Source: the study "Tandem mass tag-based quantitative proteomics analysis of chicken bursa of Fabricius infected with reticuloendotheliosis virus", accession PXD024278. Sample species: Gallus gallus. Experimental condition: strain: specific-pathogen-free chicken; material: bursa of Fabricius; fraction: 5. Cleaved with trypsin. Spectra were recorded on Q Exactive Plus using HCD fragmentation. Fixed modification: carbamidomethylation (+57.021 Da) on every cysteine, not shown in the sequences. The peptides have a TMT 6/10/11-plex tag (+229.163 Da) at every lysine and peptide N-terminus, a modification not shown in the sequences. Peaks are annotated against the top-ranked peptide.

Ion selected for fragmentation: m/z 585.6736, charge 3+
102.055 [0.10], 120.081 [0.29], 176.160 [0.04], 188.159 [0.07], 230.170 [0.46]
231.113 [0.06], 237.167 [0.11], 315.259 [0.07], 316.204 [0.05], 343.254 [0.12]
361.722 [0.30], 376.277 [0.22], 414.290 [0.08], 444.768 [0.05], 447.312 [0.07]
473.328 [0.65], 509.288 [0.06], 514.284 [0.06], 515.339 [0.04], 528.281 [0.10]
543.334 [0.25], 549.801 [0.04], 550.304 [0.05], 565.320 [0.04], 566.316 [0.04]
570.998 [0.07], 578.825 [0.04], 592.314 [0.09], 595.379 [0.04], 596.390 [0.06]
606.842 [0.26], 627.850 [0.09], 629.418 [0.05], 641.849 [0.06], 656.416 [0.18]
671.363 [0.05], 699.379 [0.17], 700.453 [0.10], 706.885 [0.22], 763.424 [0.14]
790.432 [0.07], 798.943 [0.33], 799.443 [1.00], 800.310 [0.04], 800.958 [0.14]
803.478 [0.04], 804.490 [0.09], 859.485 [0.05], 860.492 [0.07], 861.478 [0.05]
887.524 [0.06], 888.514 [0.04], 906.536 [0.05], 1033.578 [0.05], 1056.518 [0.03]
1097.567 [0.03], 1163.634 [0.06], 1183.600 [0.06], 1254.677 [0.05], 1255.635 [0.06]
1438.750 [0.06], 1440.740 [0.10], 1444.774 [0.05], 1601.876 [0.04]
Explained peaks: 376.277 is y1 +K | 473.328 is y2 +P | 237.167 is y2^2 | 629.418 is y4 +GV | 700.453 is y5 +A | 550.304 is y8^2 +FTE(+21.98) | 606.842 is y9^2 +I | 671.363 is y10^2 +E | 706.885 is y11^2 +A | 343.254 is b1 +L | 414.290 is b2 +A | 543.334 is b3 +E | 656.416 is b4 +I | 803.478 is b5 +F | 315.259 is a1 | 515.339 is a3 | 102.055 is E immonium | 120.081 is F immonium | 230.170 is whole tag
Best match: LAEIFTEAGVPK and a sodium ion in place of a proton (+21.982 Da), position not fixed by the fragments, 0.90
Protein match: Aldehyde dehydrogenase 9 family member A1 (ALDH9A1, A0A8V0Y9P9)
Protein positions: 277-288
Protein's organism: Gallus gallus